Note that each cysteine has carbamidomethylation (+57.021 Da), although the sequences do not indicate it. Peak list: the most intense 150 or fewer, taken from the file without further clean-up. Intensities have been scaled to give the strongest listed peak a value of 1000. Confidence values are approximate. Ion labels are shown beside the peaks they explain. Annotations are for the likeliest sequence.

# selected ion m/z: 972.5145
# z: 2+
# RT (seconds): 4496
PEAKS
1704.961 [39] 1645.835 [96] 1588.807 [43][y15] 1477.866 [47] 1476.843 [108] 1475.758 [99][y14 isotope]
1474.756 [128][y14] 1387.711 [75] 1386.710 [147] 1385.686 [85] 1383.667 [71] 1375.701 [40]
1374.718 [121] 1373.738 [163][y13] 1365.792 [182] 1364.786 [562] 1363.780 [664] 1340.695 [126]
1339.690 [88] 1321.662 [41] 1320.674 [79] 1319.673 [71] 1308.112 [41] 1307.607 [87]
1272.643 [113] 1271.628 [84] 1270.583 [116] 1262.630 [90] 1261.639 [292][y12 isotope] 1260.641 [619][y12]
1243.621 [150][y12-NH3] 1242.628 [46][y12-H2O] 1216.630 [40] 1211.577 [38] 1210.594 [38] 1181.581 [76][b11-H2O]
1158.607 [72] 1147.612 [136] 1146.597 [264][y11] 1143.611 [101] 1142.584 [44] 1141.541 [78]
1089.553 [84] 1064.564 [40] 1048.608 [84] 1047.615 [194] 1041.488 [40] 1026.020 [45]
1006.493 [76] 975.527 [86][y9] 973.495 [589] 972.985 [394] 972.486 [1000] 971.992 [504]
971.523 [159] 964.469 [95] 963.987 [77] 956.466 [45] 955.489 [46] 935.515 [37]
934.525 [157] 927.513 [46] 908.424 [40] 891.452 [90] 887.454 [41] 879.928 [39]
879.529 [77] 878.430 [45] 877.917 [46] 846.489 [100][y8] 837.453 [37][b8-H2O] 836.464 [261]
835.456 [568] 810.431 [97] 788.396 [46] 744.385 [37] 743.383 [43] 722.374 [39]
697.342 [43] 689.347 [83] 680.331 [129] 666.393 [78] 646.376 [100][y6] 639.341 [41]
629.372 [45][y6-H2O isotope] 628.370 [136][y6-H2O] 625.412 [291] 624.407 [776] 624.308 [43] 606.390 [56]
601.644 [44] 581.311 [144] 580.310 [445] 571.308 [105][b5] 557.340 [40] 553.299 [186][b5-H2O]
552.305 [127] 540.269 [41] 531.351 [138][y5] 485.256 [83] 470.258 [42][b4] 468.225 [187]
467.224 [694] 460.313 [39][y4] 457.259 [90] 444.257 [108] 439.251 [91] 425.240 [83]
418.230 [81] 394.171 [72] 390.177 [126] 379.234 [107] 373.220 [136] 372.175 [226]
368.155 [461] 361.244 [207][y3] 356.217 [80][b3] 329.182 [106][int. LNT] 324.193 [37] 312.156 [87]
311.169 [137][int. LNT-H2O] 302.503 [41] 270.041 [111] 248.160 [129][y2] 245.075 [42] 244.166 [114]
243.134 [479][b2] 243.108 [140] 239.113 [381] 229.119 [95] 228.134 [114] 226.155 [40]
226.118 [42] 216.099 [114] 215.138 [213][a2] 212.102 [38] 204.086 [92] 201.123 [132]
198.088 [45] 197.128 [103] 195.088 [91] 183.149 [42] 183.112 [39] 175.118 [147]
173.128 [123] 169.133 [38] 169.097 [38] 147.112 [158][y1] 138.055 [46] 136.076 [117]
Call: LELNTINGNETVDAVLTK
Confidence in the match: almost certain
Modified residues: none; Calculated mass: 1943.0211 Da; Precursor mass error: -3.4 ppm; Explained intensity: 21%; Bonds covered: 14 of 17; Neutral mass: 1943.014 Da; Order taken from the database: L1-E2, G8-N9, T11-V12

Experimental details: Organism: Nasonia vitripennis. The protein sample was treated with trypsin for digestion. Instrument: Q Exactive HF.